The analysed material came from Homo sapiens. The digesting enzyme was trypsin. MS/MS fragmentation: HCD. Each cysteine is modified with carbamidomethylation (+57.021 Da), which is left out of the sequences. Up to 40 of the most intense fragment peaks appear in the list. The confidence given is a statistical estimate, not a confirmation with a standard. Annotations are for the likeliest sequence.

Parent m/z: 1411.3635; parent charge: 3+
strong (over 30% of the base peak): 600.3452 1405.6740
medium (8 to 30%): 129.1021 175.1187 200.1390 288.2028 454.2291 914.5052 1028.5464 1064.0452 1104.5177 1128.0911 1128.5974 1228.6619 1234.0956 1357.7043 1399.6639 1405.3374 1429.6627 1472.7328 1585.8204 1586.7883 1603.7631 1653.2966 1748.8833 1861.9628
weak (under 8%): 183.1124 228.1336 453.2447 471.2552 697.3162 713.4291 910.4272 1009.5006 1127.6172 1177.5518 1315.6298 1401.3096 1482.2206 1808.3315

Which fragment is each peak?
| m/z | ion |
|---|---|
| 175.12 | y1 |
| 200.14 | a2 |
| 228.13 | b2 |
| 288.20 | y2 |
| 453.24 | b4-H2O |
| 454.23 | b4-NH3 |
| 471.26 | b4 |
| 600.35 | y5 |
| 697.32 | b6-NH3 |
| 713.43 | y6 |
| 910.43 | b8-NH3 |
| 914.51 | y8 |
| 1009.50 | b9-NH3 |
| 1028.55 | y9 |
| 1064.05 | y18++ |
| 1127.62 | y10 |
| 1128.09 | y19++ |
| 1128.60 | y19++ 13C |
| 1177.55 | b20-NH3++ |
| 1228.66 | y11 |
| 1234.10 | b21-NH3++ |
| 1315.63 | b22-NH3++ |
| 1357.70 | y12 |
| 1405.67 | precursor-NH3+++ |
| 1429.66 | b24-NH3++ |
| 1472.73 | y13 |
| 1585.82 | y14 |
| 1748.88 | y15 |
| 1861.96 | y16 |

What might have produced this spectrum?
QVKDNENVVNEYSSELEKHQLYIDETVNSNIPTNLR, probability 99%